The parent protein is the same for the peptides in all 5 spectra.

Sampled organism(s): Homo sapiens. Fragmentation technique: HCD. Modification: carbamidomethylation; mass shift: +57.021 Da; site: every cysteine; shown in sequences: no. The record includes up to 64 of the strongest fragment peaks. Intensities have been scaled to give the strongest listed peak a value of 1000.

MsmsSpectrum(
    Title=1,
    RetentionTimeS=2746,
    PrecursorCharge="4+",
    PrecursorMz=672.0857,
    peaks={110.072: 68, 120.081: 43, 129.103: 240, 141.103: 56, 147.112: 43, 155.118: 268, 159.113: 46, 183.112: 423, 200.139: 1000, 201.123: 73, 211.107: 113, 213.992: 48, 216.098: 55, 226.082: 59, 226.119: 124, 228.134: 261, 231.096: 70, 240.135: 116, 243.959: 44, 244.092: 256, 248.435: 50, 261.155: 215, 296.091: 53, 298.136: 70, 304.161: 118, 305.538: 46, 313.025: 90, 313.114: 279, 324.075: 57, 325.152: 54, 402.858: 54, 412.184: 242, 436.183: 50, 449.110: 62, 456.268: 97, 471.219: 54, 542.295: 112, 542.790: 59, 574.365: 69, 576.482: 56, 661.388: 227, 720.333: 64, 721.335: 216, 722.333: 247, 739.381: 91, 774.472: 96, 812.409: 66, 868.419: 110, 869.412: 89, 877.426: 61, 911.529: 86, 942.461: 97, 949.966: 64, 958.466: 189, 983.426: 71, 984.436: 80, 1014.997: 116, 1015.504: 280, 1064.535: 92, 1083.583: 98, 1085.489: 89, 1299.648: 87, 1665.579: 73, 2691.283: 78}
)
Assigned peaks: {"immonium H": 110.072, "y1-H2O": 129.103, "y1": 147.112, "a2": 200.139, "b2-NH3": 211.107, "b2": 228.134, "y2": 261.155, "b3-NH3": 325.152, "y8^2": 456.268, "b4": 471.219, "y10^2": 542.295, "y6": 661.388, "y7": 774.472, "y8": 911.529, "y17^2": 958.466, "y19^2": 1064.535, "y10": 1083.583, "y12": 1299.648}
Plausible peptides: {"NLNESVITEEKETDGDHLSSLLNK": 0.99}

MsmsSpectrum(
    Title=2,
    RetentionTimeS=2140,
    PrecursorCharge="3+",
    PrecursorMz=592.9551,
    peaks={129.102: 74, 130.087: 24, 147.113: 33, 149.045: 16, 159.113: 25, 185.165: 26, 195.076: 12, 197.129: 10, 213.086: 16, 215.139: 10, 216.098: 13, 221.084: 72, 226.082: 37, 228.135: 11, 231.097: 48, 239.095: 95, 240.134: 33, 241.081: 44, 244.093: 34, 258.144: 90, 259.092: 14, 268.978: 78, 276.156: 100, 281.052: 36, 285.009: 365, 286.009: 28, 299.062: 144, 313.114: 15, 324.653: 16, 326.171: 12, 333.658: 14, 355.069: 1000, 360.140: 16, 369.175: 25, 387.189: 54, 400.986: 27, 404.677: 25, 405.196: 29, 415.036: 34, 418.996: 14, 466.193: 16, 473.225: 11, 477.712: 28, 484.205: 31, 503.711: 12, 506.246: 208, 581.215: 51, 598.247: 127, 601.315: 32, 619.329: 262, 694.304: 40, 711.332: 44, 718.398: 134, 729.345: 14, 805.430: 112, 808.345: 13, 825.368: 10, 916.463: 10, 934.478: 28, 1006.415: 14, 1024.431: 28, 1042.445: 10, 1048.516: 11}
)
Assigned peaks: {"y1-H2O": 129.102, "y1-NH3": 130.087, "y1": 147.113, "a2": 231.097, "b2-H2O": 241.081, "y2-H2O": 258.144, "b2": 259.092, "y2": 276.156, "int(TEE)": 360.140, "b3-H2O": 369.175, "b3": 387.189, "y3": 405.196, "int(ITEE)": 473.225, "b8-H2O^2": 477.712, "b4-H2O": 484.205, "y4": 506.246, "b5-H2O": 598.247, "y5-H2O": 601.315, "y5": 619.329, "b6-H2O": 711.332, "y6": 718.398, "b6": 729.345, "y7": 805.430, "b7-H2O": 825.368, "y8-H2O": 916.463, "y8": 934.478, "y9": 1048.516}
Plausible peptides: {"EEKDNLNESVITEEK": 0.99}

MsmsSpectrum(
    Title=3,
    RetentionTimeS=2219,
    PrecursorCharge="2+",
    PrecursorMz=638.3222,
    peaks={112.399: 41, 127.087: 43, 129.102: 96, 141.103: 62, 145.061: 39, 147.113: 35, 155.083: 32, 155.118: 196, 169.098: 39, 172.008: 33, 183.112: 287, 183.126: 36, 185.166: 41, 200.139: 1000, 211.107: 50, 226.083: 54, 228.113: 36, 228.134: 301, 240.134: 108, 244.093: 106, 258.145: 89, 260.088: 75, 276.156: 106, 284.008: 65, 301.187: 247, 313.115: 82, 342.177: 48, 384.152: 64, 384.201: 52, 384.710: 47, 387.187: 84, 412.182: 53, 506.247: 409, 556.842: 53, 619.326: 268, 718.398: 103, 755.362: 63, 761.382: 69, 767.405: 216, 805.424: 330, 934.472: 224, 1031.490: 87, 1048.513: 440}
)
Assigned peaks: {"y1-H2O": 129.102, "y1": 147.113, "a2": 200.139, "b2-NH3": 211.107, "int(NE-H2O)": 226.083, "b2": 228.134, "int(NE)": 244.093, "y2-H2O": 258.145, "y2": 276.156, "b3": 342.177, "y3-H2O": 387.187, "y4": 506.247, "y5": 619.326, "y6": 718.398, "y7": 805.424, "y8": 934.472, "y9-NH3": 1031.490, "y9": 1048.513}
Plausible peptides: {"NLNESVITEEK": 0.99}

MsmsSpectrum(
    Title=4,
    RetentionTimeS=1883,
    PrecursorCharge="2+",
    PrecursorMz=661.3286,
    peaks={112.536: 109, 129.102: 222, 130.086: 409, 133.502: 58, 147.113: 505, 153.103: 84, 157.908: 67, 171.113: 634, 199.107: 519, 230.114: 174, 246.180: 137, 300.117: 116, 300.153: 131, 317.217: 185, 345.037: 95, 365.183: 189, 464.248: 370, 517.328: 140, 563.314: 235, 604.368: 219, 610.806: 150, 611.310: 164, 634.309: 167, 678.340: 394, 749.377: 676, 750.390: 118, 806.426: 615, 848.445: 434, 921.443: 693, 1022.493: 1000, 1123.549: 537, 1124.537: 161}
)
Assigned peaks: {"y1-H2O": 129.102, "y1-NH3": 130.086, "y1": 147.113, "a2": 171.113, "b2": 199.107, "y2": 246.180, "b3": 300.153, "y3": 317.217, "y5": 517.328, "y6": 604.368, "y12^2": 610.806, "y12^2+i": 611.310, "y8": 806.426, "y9": 921.443, "y10": 1022.493, "y11": 1123.549}
Plausible peptides: {"TPTTDSDSSIAVK": 0.99}

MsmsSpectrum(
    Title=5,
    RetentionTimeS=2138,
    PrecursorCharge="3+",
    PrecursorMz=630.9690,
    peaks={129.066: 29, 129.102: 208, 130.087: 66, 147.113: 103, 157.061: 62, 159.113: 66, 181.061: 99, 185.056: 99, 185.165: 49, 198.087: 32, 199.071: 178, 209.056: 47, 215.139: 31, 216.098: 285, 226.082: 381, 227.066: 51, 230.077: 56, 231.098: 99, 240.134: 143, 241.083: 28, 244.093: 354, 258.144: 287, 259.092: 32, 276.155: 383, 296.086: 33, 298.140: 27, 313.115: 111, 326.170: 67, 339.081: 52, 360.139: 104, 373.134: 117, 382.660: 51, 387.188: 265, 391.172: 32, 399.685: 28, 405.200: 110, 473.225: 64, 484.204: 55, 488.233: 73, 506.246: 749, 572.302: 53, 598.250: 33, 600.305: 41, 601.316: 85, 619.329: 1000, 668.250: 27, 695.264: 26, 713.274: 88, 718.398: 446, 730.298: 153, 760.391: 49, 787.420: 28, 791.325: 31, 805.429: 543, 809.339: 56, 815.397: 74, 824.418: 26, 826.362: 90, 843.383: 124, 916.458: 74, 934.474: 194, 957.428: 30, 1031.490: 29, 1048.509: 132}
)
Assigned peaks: {"y1-H2O": 129.102, "y1-NH3": 130.087, "y1": 147.113, "int(IT)": 215.139, "a2": 216.098, "b2-H2O": 226.082, "b2-NH3": 227.066, "int(DN)": 230.077, "int(TE)": 231.098, "int(EE-H2O)": 241.083, "b2": 244.093, "y2-H2O": 258.144, "int(EE)": 259.092, "y2": 276.155, "int(TEE)": 360.139, "b3": 373.134, "y3-H2O": 387.188, "y3": 405.200, "int(ITEE)": 473.225, "b4-NH3": 484.204, "y4-H2O": 488.233, "y4": 506.246, "y10-H2O^2": 572.302, "b5-H2O": 598.250, "y5-H2O": 601.316, "y5": 619.329, "b6-NH3": 713.274, "y6": 718.398, "b6": 730.298, "y7-H2O": 787.420, "y7": 805.429, "y14-H2O^2": 815.397, "b7-NH3": 826.362, "b7": 843.383, "y8-H2O": 916.458, "y8": 934.474, "b8": 957.428, "y9-NH3": 1031.490, "y9": 1048.509}
Plausible peptides: {"NEEKDNLNESVITEEK": 0.99}

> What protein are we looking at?
Protein kintoun (DNAAF2, Q9NVR5).

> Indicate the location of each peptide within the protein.
TPTTDSDSSIAVK (703-715), NEEKDNLNESVITEEK (764-779), EEKDNLNESVITEEK (765-779), NLNESVITEEK (769-779), NLNESVITEEKETDGDHLSSLLNK (769-792).

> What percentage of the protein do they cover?
The covered part amounts to 42 of 837 residues (5%).